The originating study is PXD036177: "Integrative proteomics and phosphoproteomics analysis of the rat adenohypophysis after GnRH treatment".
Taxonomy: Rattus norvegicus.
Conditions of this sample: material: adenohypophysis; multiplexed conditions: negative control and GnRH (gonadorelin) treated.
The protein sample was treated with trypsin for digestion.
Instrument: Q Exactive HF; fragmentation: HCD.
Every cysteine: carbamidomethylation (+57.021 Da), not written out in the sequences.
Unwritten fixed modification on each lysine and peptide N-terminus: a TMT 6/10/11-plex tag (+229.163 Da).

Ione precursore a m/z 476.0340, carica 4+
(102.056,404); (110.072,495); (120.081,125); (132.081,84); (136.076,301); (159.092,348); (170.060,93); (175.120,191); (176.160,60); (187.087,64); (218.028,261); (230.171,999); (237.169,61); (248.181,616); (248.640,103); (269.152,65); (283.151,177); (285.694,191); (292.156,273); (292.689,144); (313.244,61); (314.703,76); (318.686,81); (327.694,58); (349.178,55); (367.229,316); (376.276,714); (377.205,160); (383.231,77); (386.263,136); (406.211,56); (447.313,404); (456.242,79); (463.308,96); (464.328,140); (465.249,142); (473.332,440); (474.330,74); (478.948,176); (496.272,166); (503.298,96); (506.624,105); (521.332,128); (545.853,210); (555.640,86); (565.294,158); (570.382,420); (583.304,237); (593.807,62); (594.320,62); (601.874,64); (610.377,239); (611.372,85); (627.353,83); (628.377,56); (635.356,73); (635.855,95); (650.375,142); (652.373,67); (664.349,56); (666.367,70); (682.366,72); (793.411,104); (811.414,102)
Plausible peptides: {"HESVEYKPPK": "confident"}
Theoretical neutral mass: 1900.1027 Da
Backbone bonds with an ion: 9 of 9
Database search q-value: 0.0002
Protein: Ubiquitin carboxyl-terminal hydrolase 15 (Usp15, Q9R085)
Position in protein: 744-753
Species: Rattus norvegicus
Measured neutral mass: 1900.107 Da
Assigned peaks: 102.06 -> immonium E; 110.07 -> immonium H; 136.08 -> immonium Y; 230.17 -> cleaved tag; 237.17 -> y2 2+; 248.64 -> b2 2+; 283.15 -> b3-H2O 2+; 285.69 -> y3 2+; 292.16 -> b3 2+; 367.23 -> b1; 376.28 -> y1; 406.21 -> b5 2+; 464.33 -> y4 2+; 473.33 -> y2; 496.27 -> b2; 521.33 -> int(YK); 545.85 -> y5 2+; 565.29 -> b3-H2O; 570.38 -> y3; 583.30 -> b3; 610.38 -> y6 2+; 650.38 -> int(EYK); 666.37 -> b7 2+; 682.37 -> b4; 793.41 -> b5-H2O; 811.41 -> b5